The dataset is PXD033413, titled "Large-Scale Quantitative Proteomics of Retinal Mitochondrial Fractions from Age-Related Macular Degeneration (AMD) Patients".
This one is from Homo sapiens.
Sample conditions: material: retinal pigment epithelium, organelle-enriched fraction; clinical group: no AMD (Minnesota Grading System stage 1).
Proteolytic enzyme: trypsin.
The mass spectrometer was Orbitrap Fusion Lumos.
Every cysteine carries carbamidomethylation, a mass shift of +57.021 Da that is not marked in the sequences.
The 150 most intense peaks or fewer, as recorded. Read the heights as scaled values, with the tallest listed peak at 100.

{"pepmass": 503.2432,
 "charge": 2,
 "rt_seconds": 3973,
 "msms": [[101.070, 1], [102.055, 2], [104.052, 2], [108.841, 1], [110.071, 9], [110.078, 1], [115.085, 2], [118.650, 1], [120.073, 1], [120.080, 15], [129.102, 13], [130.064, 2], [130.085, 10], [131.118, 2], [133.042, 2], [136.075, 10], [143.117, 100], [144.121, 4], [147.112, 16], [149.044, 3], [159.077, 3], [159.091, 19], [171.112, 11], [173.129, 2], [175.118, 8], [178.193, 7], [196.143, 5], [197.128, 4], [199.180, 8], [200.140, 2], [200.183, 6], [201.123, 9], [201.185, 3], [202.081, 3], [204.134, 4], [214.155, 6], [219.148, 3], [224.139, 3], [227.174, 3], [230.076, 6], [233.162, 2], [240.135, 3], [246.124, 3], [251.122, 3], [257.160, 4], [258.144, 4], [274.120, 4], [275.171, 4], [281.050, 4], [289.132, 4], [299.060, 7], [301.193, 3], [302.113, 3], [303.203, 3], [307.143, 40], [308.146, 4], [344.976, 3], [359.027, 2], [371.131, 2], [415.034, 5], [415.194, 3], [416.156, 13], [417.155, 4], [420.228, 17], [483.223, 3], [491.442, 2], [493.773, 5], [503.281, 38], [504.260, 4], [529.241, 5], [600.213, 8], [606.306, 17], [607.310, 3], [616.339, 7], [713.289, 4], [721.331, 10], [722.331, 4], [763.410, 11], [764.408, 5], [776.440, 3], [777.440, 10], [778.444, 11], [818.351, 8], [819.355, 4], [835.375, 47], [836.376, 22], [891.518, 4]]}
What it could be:
- GINDWLCK (prob. 99%)
Modified residues: only the fixed ones
Formula: C44H68N12O13S
Theoretical neutral mass: 1004.4750 Da
Mass error: -3.1 ppm
Explained intensity: 58%
Bond coverage: 6 of 7
Organism: Homo sapiens
Neutral mass: 1004.472 Da
Order taken from the database: G1-I2
Peak annotations: 147.112 y1+ | 307.143 y2+ | 420.228 y3+ | 606.306 y4+ | 721.331 y5+ | 835.375 y6+ | 171.112 b2+ | 129.102 y1-H2O+ | 130.085 y1-NH3+ | 289.132 y2-H2O+ | 818.351 y6-NH3+ | 143.117 a2+ | 257.160 a3+ | 202.081 int(ND-CO) | 230.076 int(ND) | 246.124 int(LC-CO) | 274.120 int(LC) | 302.113 int(DW) | 415.194 int(DWL) | 416.156 int(NDW) | 529.241 int(INDW) | 133.042 Imm-C(cam) | 159.091 Imm-W | 144.121 a2+ isotope | 308.146 y2+ isotope | 417.155 int(NDW) isotope | 607.310 y4+ isotope | 722.331 y5+ isotope | 819.355 y6-NH3+ isotope | 836.376 y6+ isotope